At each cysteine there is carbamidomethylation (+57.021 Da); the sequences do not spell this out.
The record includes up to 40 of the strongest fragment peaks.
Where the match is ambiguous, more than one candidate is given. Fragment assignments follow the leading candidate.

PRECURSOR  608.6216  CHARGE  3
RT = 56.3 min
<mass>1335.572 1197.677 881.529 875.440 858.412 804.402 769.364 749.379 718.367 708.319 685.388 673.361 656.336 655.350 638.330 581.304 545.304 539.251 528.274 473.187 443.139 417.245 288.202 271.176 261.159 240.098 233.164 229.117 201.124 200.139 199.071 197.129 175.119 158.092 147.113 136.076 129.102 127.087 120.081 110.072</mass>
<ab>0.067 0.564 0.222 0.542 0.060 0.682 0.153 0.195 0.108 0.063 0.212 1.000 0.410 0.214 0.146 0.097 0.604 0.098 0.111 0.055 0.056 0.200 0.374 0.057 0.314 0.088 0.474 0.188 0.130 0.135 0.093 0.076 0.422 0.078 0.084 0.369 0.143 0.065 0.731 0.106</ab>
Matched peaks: y(1) +R 175.119, y(2) +L 288.202, y(3) +E 417.245, y(4) +Q 545.304, y(5) +Q 673.361, y(6) +M 804.402, y(7) +A 875.440, y(11) 1335.572, b(2) +FL 261.159, y(1)-NH3 158.092, y(2)-NH3 271.176, y(4)-NH3 528.274, y(5)-H2O 655.350, y(5)-NH3 656.336, y(7)-NH3 858.412, a(2) 233.164, internal VE-CO 201.124, internal VE 229.117, internal VEED 473.187, F immonium 120.081
Proposed peptides:
1. FLVEEDSEAMQQELR (0.99)
Mods: none; Chemical formula: C77H122N20O29S; Precursor error: +1.2 ppm; Bond coverage: 9 of 14; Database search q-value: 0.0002; From protein: Troponin C type IIIa (TpnCIIIa, A0A7M6W611); Organism: Apis mellifera; Precursor neutral mass: 1822.843 Da; Order not fixed by the main ion series: F1-L2, V3-E4, E5-E8

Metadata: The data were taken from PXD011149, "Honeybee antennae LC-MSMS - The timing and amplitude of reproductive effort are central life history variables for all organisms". The sample under study is from Apis mellifera. Enzymatic digestion was performed using trypsin. The peptides were measured on Q Exactive.